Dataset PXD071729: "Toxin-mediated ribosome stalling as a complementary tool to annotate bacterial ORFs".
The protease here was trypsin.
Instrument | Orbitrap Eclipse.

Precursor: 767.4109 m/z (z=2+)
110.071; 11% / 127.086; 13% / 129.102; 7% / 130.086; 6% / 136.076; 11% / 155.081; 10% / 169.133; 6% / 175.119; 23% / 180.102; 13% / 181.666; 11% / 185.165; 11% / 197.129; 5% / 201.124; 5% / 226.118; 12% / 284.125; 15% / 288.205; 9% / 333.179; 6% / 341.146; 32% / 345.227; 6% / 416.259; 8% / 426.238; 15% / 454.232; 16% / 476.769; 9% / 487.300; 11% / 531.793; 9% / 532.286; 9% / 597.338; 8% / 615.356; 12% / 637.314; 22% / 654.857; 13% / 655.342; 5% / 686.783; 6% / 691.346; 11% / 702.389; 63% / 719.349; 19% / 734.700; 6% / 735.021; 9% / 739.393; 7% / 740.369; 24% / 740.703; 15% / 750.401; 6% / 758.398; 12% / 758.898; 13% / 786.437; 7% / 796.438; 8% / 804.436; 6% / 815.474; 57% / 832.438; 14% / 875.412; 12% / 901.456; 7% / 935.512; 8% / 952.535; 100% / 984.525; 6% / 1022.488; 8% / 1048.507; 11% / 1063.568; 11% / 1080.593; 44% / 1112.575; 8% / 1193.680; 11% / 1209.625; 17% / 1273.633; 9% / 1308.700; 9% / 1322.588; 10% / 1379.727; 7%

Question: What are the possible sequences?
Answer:
1. GPADLQHLSQAQLR (prob. 99%)

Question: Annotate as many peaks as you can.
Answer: 175.12 is y1, 288.21 is y2, 416.26 is y3, 487.30 is y4, 615.36 is y5, 702.39 is y6, 815.47 is y7, 952.54 is y8, 476.77 is y8^2+, 1080.59 is y9, 1193.68 is y10, 597.34 is y10^2+, 1308.70 is y11, 654.86 is y11^2+, 1379.73 is y12, 155.08 is b2, 226.12 is b3, 341.15 is b4, 454.23 is b5, 719.35 is b7, 832.44 is b8, 935.51 is y8-17, 1063.57 is y9-17, 531.79 is y9-18^2+, 532.29 is y9-17^2+, 901.46 is b9-18, 127.09 is a2, 426.24 is a5, 804.44 is a8, 758.40 is precursor-18^2+, 758.90 is precursor-17^2+, 201.12 is LS internal, 284.13 is PAD internal, 110.07 is immonium H

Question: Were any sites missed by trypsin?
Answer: No, none.

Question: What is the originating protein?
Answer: 1-deoxy-D-xylulose-5-phosphate synthase (dxs, P9WNS3), residues 7 to 20.

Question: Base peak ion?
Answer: m/z 952.535 represents y8, namely the last 8 residues (HLSQAQLR), charge 1+.